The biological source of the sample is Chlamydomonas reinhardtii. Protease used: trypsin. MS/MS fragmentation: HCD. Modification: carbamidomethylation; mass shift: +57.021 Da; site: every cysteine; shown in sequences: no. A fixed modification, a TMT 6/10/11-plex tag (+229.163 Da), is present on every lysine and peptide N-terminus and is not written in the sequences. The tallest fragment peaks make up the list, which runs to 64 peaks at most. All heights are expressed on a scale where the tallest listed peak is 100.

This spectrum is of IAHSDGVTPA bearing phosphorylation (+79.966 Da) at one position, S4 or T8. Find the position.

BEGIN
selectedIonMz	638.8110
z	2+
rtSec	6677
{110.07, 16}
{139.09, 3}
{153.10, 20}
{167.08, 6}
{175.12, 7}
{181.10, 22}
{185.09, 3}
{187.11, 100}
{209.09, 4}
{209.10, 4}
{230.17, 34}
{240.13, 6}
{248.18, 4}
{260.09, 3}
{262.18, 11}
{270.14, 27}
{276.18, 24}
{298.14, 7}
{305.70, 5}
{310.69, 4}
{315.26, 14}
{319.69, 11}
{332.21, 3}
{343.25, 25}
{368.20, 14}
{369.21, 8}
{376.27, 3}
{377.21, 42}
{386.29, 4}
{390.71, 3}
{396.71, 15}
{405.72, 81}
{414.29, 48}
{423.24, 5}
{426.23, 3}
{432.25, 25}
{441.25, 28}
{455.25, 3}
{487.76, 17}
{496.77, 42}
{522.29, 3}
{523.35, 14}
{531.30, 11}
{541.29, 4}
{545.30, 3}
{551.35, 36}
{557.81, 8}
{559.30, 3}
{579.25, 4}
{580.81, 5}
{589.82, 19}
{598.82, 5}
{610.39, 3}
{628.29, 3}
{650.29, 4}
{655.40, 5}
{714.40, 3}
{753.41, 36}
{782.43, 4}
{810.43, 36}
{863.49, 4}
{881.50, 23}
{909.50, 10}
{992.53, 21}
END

With the modification at T8, the peptide reads IAHSDGVT[+79.9663]PA. Localization to T8 is in line with b5++ at 377.21, b6++ at 405.72 and b5 at 753.41; localization to S4 is not.

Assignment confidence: 0.99
Interpreted peaks:
187.11 y2
405.72 b6++
414.29 b2
377.21 b5++
496.77 b8-H3PO4++
753.41 b5
810.43 b6
551.35 b3
230.17 intact tag
270.14 y3-H3PO4
343.25 b1
881.50 a7
992.53 b8-H3PO4
589.82 precursor-H3PO4++
110.07 Imm-H
396.71 b6-H2O++
315.26 a1
523.35 a3
368.20 b5-H2O++
909.50 b7
369.21 y4-H3PO4
386.29 a2
209.10 internal AH
782.43 a6
260.09 internal SDG
455.25 b7++
426.23 y5-H3PO4
628.29 y7-H3PO4
545.30 b9-H3PO4++